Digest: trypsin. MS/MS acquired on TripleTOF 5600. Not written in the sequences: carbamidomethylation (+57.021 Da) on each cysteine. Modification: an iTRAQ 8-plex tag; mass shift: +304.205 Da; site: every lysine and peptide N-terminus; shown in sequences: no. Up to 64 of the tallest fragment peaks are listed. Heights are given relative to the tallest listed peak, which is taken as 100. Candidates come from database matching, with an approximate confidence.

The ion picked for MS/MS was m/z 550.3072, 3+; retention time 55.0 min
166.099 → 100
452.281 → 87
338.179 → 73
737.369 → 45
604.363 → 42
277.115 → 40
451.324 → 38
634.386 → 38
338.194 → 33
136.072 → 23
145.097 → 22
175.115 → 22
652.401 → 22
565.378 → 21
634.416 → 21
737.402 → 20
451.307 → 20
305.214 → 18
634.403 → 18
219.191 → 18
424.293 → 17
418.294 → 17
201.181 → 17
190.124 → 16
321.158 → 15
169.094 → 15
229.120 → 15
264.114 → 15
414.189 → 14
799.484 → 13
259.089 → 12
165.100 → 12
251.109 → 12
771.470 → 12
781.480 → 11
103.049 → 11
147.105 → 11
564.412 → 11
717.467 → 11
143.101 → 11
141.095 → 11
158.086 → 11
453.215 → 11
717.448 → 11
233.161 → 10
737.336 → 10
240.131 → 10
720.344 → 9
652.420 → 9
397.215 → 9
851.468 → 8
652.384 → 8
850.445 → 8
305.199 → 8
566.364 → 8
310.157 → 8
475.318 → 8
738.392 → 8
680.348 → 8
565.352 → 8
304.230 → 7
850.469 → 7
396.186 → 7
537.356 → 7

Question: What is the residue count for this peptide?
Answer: Its length is 11 residues.

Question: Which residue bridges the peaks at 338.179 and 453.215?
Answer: The separation is 115.036, consistent with aspartate (D) at residue mass 115.027.

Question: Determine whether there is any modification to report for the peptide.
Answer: Nope.

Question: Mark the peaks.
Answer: y2+ +YR = 338.179, y3+ +D = 453.215, y5+ +NL = 680.348, y6+ +G = 737.369, y7+ +I = 850.445, b1+ +F = 452.281, b2+ +L = 565.378, b3+ +S = 652.401, b4+ +F = 799.484, y2-NH3+ = 321.158, y6-NH3+ = 720.344, b3-H2O+ = 634.386, a1+ = 424.293, a4+ = 771.470, tag ion = 305.214

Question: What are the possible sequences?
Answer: FLSFIGNLDYR
Assignment confidence: 99%

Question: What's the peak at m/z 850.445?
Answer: m/z 850.445 = y7+; the last 7 residues (IGNLDYR), charge 1+.

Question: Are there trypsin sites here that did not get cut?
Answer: There are none.